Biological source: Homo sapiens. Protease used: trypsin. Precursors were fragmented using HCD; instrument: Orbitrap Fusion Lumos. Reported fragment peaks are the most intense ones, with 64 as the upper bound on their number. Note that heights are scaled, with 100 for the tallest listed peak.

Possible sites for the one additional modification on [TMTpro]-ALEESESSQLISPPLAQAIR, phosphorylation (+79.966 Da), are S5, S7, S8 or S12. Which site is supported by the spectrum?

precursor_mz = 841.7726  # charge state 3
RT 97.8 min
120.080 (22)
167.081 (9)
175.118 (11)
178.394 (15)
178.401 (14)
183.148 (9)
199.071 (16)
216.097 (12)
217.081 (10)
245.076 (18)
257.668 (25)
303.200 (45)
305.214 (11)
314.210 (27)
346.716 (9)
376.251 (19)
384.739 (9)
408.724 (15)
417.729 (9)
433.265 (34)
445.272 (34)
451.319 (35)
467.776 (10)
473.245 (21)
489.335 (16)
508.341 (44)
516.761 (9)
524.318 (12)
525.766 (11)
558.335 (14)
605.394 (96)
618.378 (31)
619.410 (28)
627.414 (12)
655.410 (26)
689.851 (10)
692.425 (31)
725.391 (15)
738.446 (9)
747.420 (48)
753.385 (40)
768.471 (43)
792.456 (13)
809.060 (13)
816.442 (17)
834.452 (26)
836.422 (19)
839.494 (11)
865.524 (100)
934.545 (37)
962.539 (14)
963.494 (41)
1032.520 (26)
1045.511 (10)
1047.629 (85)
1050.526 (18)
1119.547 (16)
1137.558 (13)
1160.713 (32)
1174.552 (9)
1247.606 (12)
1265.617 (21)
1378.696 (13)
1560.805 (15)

b8 at 1137.558, b9 at 1265.617 and b10 at 1378.696 can be matched with the modification on S12, but not with it on S8. b7 at 1050.526, b8 at 1137.558 and b9 at 1265.617 can be matched with the modification on S12, but not with it on S7. Localization to S12 is in line with b5 at 834.452, b6 at 963.494 and b9 at 1265.617; localization to S5 is not. It is on S12, making the peptide [TMTpro]-ALEESESSQLIS[Phospho]PPLAQAIR.

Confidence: firm
Fragment matches:
mz,ion
175.118,y1
199.071,internal-ES-H2O
216.097,internal-SQ
217.081,internal-ES
305.214,whole tag
376.251,b1
384.739,y7++
433.265,y8++
467.776,y9-H3PO4++
489.335,b2
516.761,y9++
524.318,y10-H3PO4++
558.335,y5
618.378,b3
747.420,b4
768.471,y7
816.442,b5-H2O
834.452,b5
836.422,y15-H2O++
865.524,y8
934.545,y9-H3PO4
963.494,b6
1032.520,y9
1047.629,y10-H3PO4
1050.526,b7
1119.547,b8-H2O
1137.558,b8
1160.713,y11-H3PO4
1247.606,b9-H2O
1265.617,b9
1378.696,b10
1560.805,y14